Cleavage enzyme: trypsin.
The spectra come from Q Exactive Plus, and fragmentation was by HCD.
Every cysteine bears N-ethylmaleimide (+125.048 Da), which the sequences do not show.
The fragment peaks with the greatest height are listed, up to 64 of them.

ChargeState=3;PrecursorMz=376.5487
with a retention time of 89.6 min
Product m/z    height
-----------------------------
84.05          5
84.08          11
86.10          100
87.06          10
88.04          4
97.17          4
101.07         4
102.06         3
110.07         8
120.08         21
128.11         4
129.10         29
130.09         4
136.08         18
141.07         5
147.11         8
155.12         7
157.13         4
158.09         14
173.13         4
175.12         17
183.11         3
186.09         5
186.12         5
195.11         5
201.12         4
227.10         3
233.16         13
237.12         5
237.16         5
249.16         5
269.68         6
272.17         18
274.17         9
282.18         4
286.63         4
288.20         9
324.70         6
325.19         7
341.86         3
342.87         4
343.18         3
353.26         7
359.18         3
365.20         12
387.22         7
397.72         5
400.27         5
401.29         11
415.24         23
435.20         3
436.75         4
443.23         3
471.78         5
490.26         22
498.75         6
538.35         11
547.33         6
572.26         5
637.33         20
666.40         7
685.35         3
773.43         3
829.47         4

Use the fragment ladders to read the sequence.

The uncharged mass of the precursor at m/z 376.5487 (3+) is 1126.624 Da.

Stepping through the y ions from the C-terminus, beginning from water plus a proton (19.018):
y1 175.12: +156.10 = R
y2 288.20: +113.08 = L/I
y3 401.29: +113.09 = L/I
y4 538.35: +137.06 = H
y5 666.40: +128.05 = Q
y6 829.47: +163.07 = Y
What remains between the final y ion and the whole peptide (MH+)? 298.16 = a gap of unknown composition

The steps fix {298.16}YQHLLR, where a mass stands for residues that they leave open. Each L may be isoleucine.

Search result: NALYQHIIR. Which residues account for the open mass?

The gap of 298.16 is NAL, calculated 298.164.
The peptide's calculated mass is 1126.625 Da.

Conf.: 0.99
Assigned peaks: 84.05 = Imm-Q-NH3, 86.10 = Imm-L/I, 87.06 = a1, 101.07 = Imm-Q, 110.07 = Imm-H, 136.08 = Imm-Y, 158.09 = a2, 175.12 = y1, 186.09 = b2, 269.68 = y4²⁺, 288.20 = y2, 325.19 = y5-NH3²⁺, 401.29 = y3, 415.24 = y6²⁺, 471.78 = y7²⁺, 538.35 = y4, 666.40 = y5, 829.47 = y6